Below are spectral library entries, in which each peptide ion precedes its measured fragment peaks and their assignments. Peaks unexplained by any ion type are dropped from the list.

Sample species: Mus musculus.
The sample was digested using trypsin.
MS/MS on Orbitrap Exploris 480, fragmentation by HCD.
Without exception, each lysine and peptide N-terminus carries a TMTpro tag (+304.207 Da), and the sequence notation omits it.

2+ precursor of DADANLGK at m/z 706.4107
305.216 30 = intact tag
420.244 48 = b1
451.323 31 = y1
463.288 8 = a2
491.282 17 = b2
508.345 76 = y2
606.310 86 = b3
621.431 31 = y3
649.352 9 = a4
677.347 32 = b4
697.404 6 = precursor-H2O++
697.900 16 = precursor-NH3++
718.447 5 = y4-NH3
735.473 26 = y4
763.396 13 = a5
791.392 100 = b5
806.511 50 = y5
876.478 21 = a6
904.475 44 = b6
921.541 14 = y6
961.499 20 = b7
992.578 28 = y7
How sure: confident, 99%

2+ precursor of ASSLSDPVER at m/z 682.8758
157.110 1 = y1-H2O
158.094 5 = y1-NH3
175.120 36 = y1
287.137 4 = y2-NH3
304.165 1 = y2
305.217 3 = intact tag
326.173 1 = int PVE
375.191 1 = int SSLS
376.254 7 = b1
386.207 3 = y3-NH3
403.232 1 = y3
463.288 1 = b2
482.277 1 = y4-H2O
483.260 7 = y4-NH3
500.287 100 = y4
550.320 4 = b3
635.409 1 = a4
645.391 1 = b4-H2O
663.403 2 = b4
750.438 2 = b5
847.454 2 = b6-H2O
865.465 20 = b6
989.496 1 = y9
How sure: confident, 99%

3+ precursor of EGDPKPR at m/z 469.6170
157.109 1 = y1-H2O
158.094 3 = y1-NH3
175.120 11 = y1
254.163 1 = y2-H2O
255.147 10 = y2-NH3
272.174 12 = y2
305.216 6 = intact tag
352.744 1 = y3++
401.270 100 = y4++
406.265 1 = a1
434.260 6 = b1
487.296 2 = y6++
491.282 3 = b2
502.372 1 = int PK-CO
530.365 5 = int PK
568.337 6 = b5++
606.309 66 = b3
801.531 6 = y4
How sure: confident, 99%